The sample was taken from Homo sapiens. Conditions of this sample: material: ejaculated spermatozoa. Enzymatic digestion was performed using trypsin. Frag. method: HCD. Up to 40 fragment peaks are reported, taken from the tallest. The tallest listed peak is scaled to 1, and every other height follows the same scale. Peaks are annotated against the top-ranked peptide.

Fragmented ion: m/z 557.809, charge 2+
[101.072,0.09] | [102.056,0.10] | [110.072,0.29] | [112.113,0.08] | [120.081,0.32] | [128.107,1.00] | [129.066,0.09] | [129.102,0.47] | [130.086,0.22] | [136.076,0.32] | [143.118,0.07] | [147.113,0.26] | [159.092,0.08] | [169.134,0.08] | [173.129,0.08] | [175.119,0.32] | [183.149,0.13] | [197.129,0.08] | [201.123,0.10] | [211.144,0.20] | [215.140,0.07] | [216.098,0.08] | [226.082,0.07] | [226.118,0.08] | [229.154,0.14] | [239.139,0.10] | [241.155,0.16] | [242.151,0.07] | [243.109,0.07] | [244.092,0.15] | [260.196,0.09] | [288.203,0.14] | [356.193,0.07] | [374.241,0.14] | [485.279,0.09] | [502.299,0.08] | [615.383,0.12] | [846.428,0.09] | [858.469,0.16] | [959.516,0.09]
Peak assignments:
- 101.072: Imm-Q
- 102.056: Imm-E
- 128.107: a1
- 129.102: y1-H2O
- 130.086: y1-NH3
- 147.113: y1
- 229.154: a2
- 239.139: b2-H2O
- 260.196: y2
- 356.193: internal-LQN
- 374.241: y3
- 502.299: y4
- 615.383: y5
- 858.469: y7
- 959.516: y8
Putative peptide: [+42.0106]-LTNELQNLK (0.99)
PTMs: acetylation on the N-terminus
Chemical formula: C48H83N13O17
Explained intensity: 49%
Protein: Cilia- and flagella-associated protein 58 (CFAP58, Q5T655)
Location: 815-823
Organism: Homo sapiens
Neutral mass: 1113.603 Da